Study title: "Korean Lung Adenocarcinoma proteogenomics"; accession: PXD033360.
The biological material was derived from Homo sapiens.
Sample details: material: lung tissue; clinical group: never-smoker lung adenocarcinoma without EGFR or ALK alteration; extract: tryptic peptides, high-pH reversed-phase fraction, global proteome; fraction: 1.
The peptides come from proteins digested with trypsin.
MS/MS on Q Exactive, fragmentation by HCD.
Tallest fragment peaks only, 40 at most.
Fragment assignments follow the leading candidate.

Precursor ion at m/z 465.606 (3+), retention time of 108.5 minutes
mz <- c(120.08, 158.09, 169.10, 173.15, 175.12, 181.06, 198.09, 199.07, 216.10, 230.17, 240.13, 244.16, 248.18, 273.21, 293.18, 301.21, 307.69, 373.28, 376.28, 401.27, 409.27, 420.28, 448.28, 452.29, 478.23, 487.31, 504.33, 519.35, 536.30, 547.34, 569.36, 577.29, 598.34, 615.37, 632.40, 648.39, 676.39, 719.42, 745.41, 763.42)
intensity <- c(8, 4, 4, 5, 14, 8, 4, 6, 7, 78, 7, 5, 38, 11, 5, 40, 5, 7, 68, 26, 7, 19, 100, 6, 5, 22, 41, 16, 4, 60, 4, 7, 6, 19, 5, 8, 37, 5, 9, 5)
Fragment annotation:
376.28: y(1) +K(tmt)
504.33: y(2) +Q
632.40: y(3) +Q
719.42: y(4) +S
301.21: b(1) +(tmt)-A
448.28: b(2) +F
547.34: b(3) +V
676.39: b(4) +E
763.42: b(5) +S
487.31: y(2)-NH3
244.16: y(2)-NH3 2+
615.37: y(3)-NH3
745.41: b(5)-H2O
273.21: a(1)
420.28: a(2)
519.35: a(3)
648.39: a(4)
198.09: int. SQ-H2O
216.10: int. SQ
120.08: Imm-F
230.17: cleaved tag
Proposed peptides:
- (tmt)-AFVESQQK(tmt) - almost certain
Mods: a TMT 6/10/11-plex tag on the N-terminus and a TMT 6/10/11-plex tag on K8
Molecular formula: C57[13C]8H105N13[15N]2O18
Calculated monoisotopic mass: 1393.7971 Da
Intensity explained: 77%
Taxon: Homo sapiens
Measured neutral mass: 1393.796 Da
Order taken from the database: none